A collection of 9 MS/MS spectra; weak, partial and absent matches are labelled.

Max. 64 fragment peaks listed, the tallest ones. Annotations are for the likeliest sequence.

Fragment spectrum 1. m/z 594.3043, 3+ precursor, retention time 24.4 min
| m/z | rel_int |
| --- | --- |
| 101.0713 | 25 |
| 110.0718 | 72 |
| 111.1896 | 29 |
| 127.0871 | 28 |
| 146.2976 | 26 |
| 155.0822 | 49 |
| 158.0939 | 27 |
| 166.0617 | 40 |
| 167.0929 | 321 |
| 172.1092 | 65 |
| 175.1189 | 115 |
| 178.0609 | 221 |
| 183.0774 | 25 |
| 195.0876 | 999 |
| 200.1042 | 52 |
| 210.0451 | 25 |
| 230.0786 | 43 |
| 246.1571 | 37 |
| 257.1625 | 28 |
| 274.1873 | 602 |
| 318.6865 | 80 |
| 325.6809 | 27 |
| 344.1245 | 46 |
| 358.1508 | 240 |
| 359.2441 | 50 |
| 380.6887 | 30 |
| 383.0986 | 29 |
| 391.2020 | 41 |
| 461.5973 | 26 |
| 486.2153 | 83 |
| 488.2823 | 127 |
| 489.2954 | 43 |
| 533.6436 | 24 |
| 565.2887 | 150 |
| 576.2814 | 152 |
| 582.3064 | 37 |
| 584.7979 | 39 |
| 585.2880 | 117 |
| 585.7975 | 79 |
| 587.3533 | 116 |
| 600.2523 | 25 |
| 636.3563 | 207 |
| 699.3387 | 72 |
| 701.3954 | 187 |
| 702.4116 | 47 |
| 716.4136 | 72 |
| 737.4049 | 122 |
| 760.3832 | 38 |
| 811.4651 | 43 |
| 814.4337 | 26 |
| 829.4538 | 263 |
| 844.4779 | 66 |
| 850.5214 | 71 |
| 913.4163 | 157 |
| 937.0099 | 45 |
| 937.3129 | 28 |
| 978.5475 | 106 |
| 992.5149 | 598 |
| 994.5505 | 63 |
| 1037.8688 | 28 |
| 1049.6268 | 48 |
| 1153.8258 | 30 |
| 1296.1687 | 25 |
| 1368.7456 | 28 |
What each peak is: y1 +R at 175.12, y2 +V at 274.19, y4 +VD at 488.28, y5 +V at 587.35, y6 +N at 701.40, y7 +Q at 829.45, y8 +Y at 992.51, y9²⁺ +H at 565.29, y1-NH3 at 158.09, y2-NH3 at 257.16, y10-H2O²⁺ at 584.80, y10-NH3²⁺ at 585.29, int. GHY at 358.15, immonium Q at 101.07, immonium H at 110.07
Call: SHQNKGHYQNVVDVR
Probability: 0.90
Modified residues: none
Mass error: +8.2 ppm
Protein match: Semenogelin-2 (SEMG2, Q02383)
Position in protein: 213-227

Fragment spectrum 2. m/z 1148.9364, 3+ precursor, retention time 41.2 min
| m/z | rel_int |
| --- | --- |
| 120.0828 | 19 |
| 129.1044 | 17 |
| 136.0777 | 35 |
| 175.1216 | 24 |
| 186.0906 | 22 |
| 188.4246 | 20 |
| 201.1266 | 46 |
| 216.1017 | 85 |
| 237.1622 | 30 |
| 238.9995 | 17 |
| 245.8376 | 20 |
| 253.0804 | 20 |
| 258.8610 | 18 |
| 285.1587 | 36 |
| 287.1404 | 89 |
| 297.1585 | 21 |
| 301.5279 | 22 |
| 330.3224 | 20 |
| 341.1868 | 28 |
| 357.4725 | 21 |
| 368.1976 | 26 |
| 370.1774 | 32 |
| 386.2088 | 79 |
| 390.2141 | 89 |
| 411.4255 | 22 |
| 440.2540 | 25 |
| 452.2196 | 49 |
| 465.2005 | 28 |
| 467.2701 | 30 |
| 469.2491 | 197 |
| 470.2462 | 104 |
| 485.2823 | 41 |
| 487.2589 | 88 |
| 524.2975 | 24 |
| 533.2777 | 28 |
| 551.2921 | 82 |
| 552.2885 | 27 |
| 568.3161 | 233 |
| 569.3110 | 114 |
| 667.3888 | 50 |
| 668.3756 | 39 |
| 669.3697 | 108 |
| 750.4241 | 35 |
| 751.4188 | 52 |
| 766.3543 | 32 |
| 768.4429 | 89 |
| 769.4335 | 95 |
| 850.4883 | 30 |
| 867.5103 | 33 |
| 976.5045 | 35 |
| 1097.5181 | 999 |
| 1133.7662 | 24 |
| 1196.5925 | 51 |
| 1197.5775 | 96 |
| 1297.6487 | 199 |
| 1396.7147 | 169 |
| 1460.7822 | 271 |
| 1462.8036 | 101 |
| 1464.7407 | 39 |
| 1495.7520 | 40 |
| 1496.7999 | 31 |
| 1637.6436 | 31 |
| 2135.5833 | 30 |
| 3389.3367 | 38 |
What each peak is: y1 +R at 175.12, y3 +SQ at 390.21, y6 +FND at 766.35, y9 +PAY at 1097.52, y10 +V at 1196.59, y11 +T at 1297.65, y12 +V at 1396.71, y13 +V at 1495.75, int. NAV at 285.16, int. TNA at 287.14, int. VTNA at 386.21, immonium F at 120.08, immonium Y at 136.08
Call: TKMKEIAEAYLGKTVTNAVVTVPAYFNDSQR
Probability: 0.60

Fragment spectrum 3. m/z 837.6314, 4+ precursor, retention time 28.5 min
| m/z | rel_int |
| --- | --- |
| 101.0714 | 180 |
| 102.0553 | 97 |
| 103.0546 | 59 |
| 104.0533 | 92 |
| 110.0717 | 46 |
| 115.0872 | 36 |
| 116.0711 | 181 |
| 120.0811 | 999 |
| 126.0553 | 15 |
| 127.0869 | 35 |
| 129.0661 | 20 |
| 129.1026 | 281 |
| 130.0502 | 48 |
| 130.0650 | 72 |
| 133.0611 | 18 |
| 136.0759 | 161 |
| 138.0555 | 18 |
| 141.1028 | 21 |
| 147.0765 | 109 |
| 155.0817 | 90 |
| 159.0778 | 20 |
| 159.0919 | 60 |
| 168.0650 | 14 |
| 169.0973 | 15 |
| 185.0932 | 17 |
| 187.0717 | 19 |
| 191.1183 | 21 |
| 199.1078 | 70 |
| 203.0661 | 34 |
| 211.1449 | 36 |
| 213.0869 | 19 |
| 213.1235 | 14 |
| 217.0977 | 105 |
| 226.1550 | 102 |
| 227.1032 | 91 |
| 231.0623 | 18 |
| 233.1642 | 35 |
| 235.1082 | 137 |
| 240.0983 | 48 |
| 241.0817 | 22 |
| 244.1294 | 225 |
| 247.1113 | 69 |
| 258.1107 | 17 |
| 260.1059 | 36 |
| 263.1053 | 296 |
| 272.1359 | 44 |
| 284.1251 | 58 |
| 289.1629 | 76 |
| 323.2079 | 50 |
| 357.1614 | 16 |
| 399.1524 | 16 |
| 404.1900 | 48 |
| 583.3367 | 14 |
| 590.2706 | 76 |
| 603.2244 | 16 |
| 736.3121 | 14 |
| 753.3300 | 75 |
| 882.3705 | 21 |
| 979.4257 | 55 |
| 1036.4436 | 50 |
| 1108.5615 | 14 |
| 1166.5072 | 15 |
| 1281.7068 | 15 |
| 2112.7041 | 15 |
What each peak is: y1 +N at 133.06, y2 +R at 289.16, y3 +D at 404.19, y4 +W at 590.27, y5 +Y at 753.33, y6 +E at 882.37, y7 +P at 979.43, y8 +G at 1036.44, b2 +FD at 263.11, y2-NH3 at 272.14, y5-NH3 at 736.31, a2 at 235.11, int. GP-CO at 127.09, int. AP-CO at 141.10, int. GP at 155.08, int. AS at 159.08, int. AP at 169.10, int. SP at 185.09, int. DA at 187.07, int. EP-CO at 199.11, int. DS at 203.07, int. EP at 227.10, int. EQ-H2O at 240.10, int. EQ at 258.11, int. EGP at 284.13, immonium Q at 101.07, immonium E at 102.06, immonium F at 120.08, immonium Y at 136.08, immonium W at 159.09
Call: FDSDAASPREEPRAPWIEQEGPEYWDRN
Probability: 0.90
Modified residues: none
Mass error: +1.5 ppm
Protein match: HLA class I histocompatibility antigen, B alpha chain (HLA-B, P01889)
Position in protein: 60-87

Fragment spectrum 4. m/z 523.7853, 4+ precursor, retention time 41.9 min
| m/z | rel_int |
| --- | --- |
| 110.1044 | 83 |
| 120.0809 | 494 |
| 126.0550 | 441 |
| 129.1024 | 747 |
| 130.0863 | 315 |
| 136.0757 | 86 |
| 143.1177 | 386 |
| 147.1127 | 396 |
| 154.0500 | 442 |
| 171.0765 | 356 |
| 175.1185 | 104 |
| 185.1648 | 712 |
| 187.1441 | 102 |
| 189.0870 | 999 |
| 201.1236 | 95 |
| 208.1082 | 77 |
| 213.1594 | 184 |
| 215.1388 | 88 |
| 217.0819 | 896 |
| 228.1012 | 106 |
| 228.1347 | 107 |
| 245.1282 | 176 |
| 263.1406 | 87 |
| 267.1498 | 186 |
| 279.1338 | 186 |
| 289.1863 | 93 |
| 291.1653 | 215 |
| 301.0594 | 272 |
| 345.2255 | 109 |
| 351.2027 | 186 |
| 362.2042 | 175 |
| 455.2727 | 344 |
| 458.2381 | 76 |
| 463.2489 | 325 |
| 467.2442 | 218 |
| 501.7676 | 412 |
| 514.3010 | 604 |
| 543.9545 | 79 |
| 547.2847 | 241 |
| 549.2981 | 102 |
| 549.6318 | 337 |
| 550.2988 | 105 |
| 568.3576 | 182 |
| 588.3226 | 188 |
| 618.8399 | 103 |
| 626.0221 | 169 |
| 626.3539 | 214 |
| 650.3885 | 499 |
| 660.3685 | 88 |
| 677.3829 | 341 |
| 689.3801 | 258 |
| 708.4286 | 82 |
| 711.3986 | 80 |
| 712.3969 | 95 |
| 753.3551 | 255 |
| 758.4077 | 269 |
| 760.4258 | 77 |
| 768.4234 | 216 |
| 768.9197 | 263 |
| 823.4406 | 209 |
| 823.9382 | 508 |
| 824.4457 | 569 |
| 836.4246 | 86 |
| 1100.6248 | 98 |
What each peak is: y1 +K at 147.11, y3 +GS at 291.17, y4 +A at 362.20, y5 +T at 463.25, y7 +TI at 677.38, y8 +F at 824.45, y11²⁺ +HFK at 618.84, y13²⁺ +GK at 711.40, y14²⁺ +N at 768.42, y16³⁺ +VQ at 588.32, y17³⁺ +I at 626.02, b2 +SE at 217.08, b14³⁺ at 543.95, y1-H2O at 129.10, y1-NH3 at 130.09, y7-NH3 at 660.37, y15-H2O²⁺ at 823.44, y15-NH3²⁺ at 823.94, a2 at 189.09, immonium F at 120.08, y17³⁺ M+1 at 626.35, y14²⁺ M+1 at 768.92
Call: SEIVQNGKHFKFTITAGSK
Probability: 0.99
Modified residues: none
Mass error: +0.4 ppm
Protein match: Fatty acid-binding protein, liver (FABP1, P07148)
Position in protein: 39-57

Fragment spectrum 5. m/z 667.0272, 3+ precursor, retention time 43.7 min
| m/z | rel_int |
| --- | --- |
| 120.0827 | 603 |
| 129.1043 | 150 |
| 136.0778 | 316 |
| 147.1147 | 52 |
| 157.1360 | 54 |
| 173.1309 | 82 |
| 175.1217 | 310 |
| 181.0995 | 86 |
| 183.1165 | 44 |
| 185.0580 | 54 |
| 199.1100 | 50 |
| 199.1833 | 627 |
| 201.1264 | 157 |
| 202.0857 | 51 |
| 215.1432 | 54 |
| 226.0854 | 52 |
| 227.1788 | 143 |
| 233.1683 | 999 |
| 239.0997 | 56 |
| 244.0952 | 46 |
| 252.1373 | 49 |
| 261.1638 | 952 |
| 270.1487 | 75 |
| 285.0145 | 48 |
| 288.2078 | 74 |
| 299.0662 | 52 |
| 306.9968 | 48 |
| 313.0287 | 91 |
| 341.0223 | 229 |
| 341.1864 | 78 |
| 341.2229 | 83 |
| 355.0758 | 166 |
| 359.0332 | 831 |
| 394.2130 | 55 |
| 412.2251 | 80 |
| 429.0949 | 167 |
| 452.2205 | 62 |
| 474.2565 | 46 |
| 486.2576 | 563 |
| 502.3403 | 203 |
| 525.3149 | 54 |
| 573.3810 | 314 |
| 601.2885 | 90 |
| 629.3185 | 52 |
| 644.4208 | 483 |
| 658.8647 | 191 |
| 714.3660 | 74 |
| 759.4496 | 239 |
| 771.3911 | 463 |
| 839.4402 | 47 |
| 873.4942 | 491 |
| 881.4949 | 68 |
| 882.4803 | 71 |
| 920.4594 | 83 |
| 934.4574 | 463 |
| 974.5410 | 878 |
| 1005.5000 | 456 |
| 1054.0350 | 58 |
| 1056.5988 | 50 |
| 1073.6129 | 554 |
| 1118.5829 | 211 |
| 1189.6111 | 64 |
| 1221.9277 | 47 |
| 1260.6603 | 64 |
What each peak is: y1 +R at 175.12, y2 +L at 288.21, y4 +TI at 502.34, y5 +A at 573.38, y6 +A at 644.42, y7 +D at 759.45, y8 +N at 873.49, y9 +T at 974.54, y10 +V at 1073.61, immonium F at 120.08
Call: [+43.0058]-N[+0.9840]HLEKLFVTNDAATILR
Probability: 0.95
Modified residues: carbamylation on the N-terminus and deamidation on N1
Mass error: +3.2 ppm
Protein match: T-complex protein 1 subunit theta (CCT8, P50990)
Position in protein: 58-74

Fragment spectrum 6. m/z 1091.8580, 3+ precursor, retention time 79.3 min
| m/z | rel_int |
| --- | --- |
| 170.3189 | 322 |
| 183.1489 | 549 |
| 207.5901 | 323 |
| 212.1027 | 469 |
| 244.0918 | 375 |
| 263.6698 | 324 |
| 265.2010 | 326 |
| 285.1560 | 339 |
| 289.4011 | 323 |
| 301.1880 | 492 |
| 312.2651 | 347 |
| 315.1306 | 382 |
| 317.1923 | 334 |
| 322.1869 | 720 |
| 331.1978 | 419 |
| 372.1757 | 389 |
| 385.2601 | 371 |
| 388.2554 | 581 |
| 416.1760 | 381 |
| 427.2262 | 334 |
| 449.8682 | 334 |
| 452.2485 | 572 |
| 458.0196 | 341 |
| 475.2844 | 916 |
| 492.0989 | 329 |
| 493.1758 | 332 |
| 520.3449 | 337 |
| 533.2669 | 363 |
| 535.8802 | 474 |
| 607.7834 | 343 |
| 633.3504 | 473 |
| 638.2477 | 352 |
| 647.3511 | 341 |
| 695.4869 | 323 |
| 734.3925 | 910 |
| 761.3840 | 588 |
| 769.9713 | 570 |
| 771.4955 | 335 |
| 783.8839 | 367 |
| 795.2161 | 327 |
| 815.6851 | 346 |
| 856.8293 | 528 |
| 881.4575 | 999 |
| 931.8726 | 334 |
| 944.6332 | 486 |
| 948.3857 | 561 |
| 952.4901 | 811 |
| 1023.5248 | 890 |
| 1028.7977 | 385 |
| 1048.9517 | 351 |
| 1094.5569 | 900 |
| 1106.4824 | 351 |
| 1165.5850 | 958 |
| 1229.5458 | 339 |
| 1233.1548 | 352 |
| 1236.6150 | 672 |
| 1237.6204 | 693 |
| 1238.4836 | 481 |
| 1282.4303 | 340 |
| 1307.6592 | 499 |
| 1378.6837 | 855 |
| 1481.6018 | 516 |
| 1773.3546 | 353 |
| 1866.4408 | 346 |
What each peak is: y3 +QLK at 388.26, y4 +S at 475.28, y6 +AS at 633.35, y7 +T at 734.39, y8 +F at 881.46, y9 +A at 952.49, y10 +A at 1023.52, y11 +A at 1094.56, y12 +A at 1165.59, y14 +AA at 1307.66, b6 at 533.27, b8 +DL at 761.38, b11 +TED at 1106.48, b18²⁺ at 948.39
Call: LAPHGGDLTEDNMETENAAAAAAAAFTASSQLK
Probability: 0.60

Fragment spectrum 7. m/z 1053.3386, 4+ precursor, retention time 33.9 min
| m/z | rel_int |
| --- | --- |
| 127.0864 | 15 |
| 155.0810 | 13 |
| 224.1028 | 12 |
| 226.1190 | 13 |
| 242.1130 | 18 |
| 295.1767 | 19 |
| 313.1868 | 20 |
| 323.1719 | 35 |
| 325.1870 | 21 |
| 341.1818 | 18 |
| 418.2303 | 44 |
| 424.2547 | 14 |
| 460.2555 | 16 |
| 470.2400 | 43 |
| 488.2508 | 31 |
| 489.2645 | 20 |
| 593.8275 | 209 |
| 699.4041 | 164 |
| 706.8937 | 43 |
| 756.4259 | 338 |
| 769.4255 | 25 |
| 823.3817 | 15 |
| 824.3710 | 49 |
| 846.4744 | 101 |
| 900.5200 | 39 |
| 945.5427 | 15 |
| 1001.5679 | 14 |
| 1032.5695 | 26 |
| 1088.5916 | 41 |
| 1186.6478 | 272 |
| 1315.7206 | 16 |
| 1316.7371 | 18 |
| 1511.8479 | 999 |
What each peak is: y8 at 900.52, y9 +T at 1001.57, y10 +S at 1088.59, y12 +QV at 1315.72, y13²⁺ +P at 706.89, y14 +V at 1511.85, y14²⁺ at 756.43, int. PQ at 226.12, int. VPQ at 325.19, int. VPQV at 424.25
Call: ELFEQLGEYKFQNALLVRYTKKVPQVSTPTLVEVSR
Probability: 0.60

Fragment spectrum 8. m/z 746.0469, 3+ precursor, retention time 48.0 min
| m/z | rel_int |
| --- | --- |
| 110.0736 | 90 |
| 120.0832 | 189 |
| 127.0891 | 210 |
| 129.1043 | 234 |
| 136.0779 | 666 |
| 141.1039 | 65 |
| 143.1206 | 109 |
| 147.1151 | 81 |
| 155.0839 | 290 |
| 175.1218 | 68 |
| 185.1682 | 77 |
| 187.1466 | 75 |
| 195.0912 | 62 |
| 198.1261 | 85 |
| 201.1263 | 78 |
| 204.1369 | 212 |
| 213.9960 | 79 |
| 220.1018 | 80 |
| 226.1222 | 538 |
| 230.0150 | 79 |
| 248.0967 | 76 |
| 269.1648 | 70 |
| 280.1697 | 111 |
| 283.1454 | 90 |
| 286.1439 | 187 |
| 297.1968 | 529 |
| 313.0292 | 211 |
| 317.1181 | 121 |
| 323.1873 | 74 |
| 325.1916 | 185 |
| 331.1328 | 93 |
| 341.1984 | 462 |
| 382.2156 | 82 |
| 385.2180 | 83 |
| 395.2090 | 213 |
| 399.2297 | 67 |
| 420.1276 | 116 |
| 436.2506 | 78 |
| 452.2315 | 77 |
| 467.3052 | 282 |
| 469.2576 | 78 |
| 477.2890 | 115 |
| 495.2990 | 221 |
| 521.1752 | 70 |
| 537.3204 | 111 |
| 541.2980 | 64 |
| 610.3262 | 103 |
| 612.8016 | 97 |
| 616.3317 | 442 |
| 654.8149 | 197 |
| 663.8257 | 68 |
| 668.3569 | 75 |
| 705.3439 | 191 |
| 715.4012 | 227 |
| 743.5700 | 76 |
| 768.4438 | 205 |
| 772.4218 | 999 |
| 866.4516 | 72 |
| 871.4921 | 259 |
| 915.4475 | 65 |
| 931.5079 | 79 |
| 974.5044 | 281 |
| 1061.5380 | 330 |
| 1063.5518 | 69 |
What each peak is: y1 +K at 147.12, y2 +G at 204.14, y3 +H at 341.20, y4 +Q at 469.26, y5 +F at 616.33, y6 +V at 715.40, y7 +G at 772.42, y8 +V at 871.49, y8²⁺ at 436.25, y1-H2O at 129.10, y3-H2O at 323.19, y4-NH3 at 452.23, int. GID at 286.14, int. IGID at 399.23, immonium H at 110.07, immonium F at 120.08, immonium Y at 136.08
Call: IAIGIDLGTTYSC[+57.0215]VGVFQHGK
Probability: 0.90
Modified residues: carbamidomethylation on C13
Mass error: -7.6 ppm
Protein match: Heat shock 70 kDa protein 1-like (HSPA1L, P34931)
Position in protein: 7-27

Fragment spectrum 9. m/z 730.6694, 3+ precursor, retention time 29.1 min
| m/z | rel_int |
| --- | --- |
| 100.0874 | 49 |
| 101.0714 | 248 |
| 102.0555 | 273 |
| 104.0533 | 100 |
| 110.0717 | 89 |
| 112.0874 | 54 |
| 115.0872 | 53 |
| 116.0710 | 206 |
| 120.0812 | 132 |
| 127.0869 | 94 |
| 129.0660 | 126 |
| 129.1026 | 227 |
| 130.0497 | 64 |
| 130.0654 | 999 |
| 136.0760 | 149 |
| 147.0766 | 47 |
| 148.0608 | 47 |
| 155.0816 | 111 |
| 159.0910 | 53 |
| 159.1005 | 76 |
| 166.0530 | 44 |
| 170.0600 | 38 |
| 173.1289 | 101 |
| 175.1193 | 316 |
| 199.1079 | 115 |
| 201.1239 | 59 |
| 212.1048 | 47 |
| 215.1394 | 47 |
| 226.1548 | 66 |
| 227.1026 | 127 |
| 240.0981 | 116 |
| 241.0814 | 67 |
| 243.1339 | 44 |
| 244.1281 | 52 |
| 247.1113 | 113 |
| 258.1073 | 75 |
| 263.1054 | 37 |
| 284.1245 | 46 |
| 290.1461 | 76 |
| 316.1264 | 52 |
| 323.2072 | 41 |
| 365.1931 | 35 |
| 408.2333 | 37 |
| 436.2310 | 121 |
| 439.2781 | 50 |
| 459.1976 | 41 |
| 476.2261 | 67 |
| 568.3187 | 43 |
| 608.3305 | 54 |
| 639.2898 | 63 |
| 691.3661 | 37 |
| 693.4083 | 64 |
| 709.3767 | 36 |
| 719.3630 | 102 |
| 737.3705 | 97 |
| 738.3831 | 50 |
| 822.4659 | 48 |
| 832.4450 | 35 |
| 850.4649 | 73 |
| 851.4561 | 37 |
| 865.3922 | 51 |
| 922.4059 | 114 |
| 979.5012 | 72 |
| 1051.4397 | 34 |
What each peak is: y1 +R at 175.12, y2 +D at 290.15, y3 +W at 476.23, y4 +Y at 639.29, y6 +PE at 865.39, y7 +G at 922.41, y8 +E at 1051.44, b2 +EP at 227.10, y3-NH3 at 459.20, b3-H2O at 365.19, b4-NH3²⁺ at 212.10, a1 at 102.06, a2 at 199.11, int. EGP at 284.12, immonium R-NH3 at 112.09, immonium Y at 136.08, immonium W at 159.09
Call: EPRGRWVEQ[+0.9840]EGPEYWDR
Probability: 0.70
Other candidates: EPRGRWVEQEGPEYWDR selected as M+1 [0.20]
Deamidation and a 13C precursor both add about 1 Da.

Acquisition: The biological material was derived from Homo sapiens. Fragmentation: HCD.